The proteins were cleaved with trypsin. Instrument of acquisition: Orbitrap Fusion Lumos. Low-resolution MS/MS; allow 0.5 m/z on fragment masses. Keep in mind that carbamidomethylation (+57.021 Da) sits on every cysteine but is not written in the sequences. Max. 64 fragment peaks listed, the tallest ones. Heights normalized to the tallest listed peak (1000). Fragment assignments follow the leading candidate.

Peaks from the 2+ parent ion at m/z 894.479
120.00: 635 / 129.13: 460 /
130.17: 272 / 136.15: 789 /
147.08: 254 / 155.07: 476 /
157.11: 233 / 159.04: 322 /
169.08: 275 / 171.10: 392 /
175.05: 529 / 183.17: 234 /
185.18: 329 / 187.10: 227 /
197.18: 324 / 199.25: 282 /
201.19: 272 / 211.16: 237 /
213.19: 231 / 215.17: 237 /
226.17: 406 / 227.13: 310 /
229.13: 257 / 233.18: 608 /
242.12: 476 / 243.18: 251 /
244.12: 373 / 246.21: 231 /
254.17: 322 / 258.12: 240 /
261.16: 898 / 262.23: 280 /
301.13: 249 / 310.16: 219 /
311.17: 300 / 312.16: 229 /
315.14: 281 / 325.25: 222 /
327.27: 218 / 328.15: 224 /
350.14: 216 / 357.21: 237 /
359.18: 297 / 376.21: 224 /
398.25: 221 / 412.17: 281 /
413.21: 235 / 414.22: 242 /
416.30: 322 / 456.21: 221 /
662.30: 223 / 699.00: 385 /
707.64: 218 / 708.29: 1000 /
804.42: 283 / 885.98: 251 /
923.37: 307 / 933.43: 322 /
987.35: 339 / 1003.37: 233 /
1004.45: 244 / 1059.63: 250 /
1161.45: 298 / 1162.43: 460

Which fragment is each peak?
175.05 y1
416.30 y3
662.30 y5
804.42 y7
1003.37 y9
1161.45 y11
708.29 y14++
261.16 b2
157.11 y1-H2O
398.25 y3-H2O
233.18 a2
120.00 imm F

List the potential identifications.
LFLPGVGTAQAAMDQLR
Assignment confidence: 99%

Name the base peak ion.
The peak at m/z 708.29 is y14++: the last 14 residues (PGVGTAQAAMDQLR), charge 2+.

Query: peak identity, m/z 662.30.
m/z 662.30 = y5; the last 5 residues (MDQLR), charge 1+.

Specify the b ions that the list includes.
b2.

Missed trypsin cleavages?
No.